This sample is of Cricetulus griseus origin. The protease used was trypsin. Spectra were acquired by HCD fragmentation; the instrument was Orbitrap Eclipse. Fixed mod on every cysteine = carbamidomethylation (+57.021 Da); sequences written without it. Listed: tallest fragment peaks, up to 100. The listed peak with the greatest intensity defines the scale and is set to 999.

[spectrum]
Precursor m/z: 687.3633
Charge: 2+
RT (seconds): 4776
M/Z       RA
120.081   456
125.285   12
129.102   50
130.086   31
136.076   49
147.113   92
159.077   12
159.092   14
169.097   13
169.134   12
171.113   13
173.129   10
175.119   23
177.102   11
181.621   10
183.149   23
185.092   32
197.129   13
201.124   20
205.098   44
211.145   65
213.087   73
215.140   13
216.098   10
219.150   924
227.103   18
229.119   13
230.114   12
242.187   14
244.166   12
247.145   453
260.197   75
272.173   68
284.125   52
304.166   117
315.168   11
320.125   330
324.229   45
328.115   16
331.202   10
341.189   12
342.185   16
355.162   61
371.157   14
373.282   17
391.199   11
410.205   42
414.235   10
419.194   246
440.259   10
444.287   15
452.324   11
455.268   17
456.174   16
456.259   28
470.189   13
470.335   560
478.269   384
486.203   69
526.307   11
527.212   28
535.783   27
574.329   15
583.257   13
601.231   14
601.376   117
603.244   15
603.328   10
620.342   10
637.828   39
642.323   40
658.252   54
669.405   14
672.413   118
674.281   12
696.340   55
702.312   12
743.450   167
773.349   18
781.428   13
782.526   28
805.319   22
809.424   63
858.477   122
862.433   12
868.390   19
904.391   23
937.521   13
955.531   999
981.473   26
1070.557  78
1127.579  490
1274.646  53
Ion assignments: 147.113 = y1; 260.197 = y2; 373.282 = y3; 470.335 = y4; 601.376 = y5; 672.413 = y6; 743.450 = y7; 858.477 = y8; 955.531 = y9; 478.269 = y9^2; 1070.557 = y10; 535.783 = y10^2; 1127.579 = y11; 1274.646 = y12; 637.828 = y12^2; 247.145 = b2; 304.166 = b3; 419.194 = b4; 702.312 = b7; 773.349 = b8; 904.391 = b9; 129.102 = y1-H2O; 130.086 = y1-NH3; 242.187 = y2-H2O; 452.324 = y4-H2O; 937.521 = y9-H2O; 219.150 = a2; 391.199 = a4; 177.102 = int(FG-CO); 183.149 = int(PL-CO); 185.092 = int(DP-CO); 205.098 = int(FG); 211.145 = int(PL); 213.087 = int(DP); 284.125 = int(PDA); 320.125 = int(FGD); 324.229 = int(PLI); 328.115 = int(DPD); 342.185 = int(MPL); 355.162 = int(PDAA); 455.268 = int(MPLI); 486.203 = int(PDAAM); 583.257 = int(PDAAMP); 120.081 = imm(F)
Best candidate: VFGDPDAAMPLIK [0.99]
Mods: none
Elemental formula: C63H100N14O18S
Theoretical neutral mass: 1372.7061 Da
Precursor mass error: +4.3 ppm
Share of listed intensity explained: 87%
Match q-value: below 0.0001
Measured neutral mass: 1372.712 Da